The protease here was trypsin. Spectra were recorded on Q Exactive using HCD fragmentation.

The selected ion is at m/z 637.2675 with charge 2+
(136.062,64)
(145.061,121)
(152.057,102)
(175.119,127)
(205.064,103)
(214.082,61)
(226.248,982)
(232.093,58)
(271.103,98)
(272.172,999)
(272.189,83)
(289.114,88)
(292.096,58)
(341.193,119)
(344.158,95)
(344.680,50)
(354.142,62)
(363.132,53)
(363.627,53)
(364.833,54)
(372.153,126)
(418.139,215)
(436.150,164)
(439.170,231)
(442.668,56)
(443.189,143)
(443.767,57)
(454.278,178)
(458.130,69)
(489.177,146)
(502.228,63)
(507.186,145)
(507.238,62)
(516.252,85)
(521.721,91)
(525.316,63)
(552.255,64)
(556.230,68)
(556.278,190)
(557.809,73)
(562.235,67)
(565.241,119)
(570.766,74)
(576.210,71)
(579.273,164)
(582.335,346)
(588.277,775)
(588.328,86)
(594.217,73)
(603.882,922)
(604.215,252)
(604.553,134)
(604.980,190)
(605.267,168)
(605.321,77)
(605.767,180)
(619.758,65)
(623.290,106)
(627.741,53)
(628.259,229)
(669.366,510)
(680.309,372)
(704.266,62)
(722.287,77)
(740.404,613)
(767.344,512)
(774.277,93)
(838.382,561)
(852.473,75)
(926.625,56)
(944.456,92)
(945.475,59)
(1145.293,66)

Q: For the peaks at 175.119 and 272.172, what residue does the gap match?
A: It works out to 97.053, which fits proline (P) (residue mass 97.053).

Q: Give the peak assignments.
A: 175.119 y1, 272.172 y2, 439.170 y3, 552.255 y4, 623.290 y5, 680.309 y6, 767.344 y7, 838.382 y8, 521.721 y10++, 565.241 y11++, 145.061 b2, 232.093 b3, 289.114 b4, 436.150 b5, 507.186 b6, 594.217 b7, 341.193 y3-H3PO4, 454.278 y4-H3PO4, 525.316 y5-H3PO4, 582.335 y6-H3PO4, 669.366 y7-H3PO4, 740.404 y8-H3PO4, 944.456 y10-H3PO4, 516.252 y11-H3PO4++, 556.230 y11-H2O++, 214.082 b3-H2O, 271.103 b4-H2O, 372.153 b5-CH4SO, 418.139 b5-H2O, 443.189 b6-CH4SO, 489.177 b6-H2O, 576.210 b7-H2O, 704.266 b9-H2O, 588.277 precursor-H3PO4++, 605.267 precursor-CH4SO++, 628.259 precursor-H2O++, 205.064 internal GM[Oxidation], 292.096 internal SGM[Oxidation], 363.132 internal SGM[Oxidation]A, 605.767 precursor-CH4SO++ iso1

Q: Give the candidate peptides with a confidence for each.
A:
- SGSGM[Oxidation]ASGAIS[Phospho]PR (0.99)

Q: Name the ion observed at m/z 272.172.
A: The peak at m/z 272.172 is y2: the last 2 residues (PR), charge 1+.